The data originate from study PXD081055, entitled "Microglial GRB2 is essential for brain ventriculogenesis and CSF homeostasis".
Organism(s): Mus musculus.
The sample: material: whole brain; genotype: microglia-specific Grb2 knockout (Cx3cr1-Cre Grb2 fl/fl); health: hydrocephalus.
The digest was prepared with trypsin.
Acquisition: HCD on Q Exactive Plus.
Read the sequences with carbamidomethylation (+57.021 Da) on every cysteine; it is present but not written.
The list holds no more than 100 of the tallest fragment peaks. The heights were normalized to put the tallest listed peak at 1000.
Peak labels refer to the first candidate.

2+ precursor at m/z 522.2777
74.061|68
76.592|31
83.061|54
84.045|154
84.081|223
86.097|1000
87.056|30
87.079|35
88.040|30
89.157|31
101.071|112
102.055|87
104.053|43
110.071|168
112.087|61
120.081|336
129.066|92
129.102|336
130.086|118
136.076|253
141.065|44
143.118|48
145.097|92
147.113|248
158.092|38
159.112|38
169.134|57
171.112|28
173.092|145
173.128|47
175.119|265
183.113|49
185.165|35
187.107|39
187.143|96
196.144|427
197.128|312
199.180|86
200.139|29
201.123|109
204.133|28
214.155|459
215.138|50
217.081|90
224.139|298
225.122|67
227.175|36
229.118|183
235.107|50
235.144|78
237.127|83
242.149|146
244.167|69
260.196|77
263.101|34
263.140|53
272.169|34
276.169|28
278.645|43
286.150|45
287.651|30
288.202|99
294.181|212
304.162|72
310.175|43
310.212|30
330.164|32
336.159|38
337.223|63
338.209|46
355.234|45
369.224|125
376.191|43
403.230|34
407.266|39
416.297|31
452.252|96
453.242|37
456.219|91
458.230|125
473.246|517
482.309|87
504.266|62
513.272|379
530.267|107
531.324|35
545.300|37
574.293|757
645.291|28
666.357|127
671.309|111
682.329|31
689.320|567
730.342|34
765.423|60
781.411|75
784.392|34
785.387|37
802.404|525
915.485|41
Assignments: 74.06 is immonium T, 84.05 is immonium Q-NH3, 86.10 is immonium L/I, 87.06 is immonium N, 88.04 is immonium D, 101.07 is a1, 112.09 is immonium R-NH3, 158.09 is y1-NH3, 175.12 is y1, 199.18 is int LL-CO, 201.12 is int LD-CO, 214.16 is a2, 217.08 is int DT, 224.14 is b2-H2O, 225.12 is b2-NH3, 227.18 is int LL, 229.12 is int LD, 237.13 is y4²⁺, 242.15 is b2, 278.65 is y5-H2O²⁺, 287.65 is y5²⁺, 330.16 is int LDT, 336.16 is y6-H2O²⁺, 337.22 is b3-H2O, 338.21 is b3-NH3, 355.23 is b3, 376.19 is y3, 452.25 is b4-H2O, 456.22 is y4-NH3, 473.25 is y4, 513.27 is precursor-H2O²⁺, 574.29 is y5, 671.31 is y6-H2O, 689.32 is y6, 784.39 is y7-H2O, 802.40 is y7, 915.49 is y8
Possible sequences:
1. QLLDTPNSR (99%)
Modifications: none; Chemical formula: C43H74N14O16; Monoisotopic mass: 1042.5407 Da; Mass error: +0.1 ppm; Share of listed intensity explained: 55%; Cleavages seen: 7 of 8; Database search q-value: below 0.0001; Source protein: Metabotropic glutamate receptor 7 (Grm7, Q68ED2); Species: Mus musculus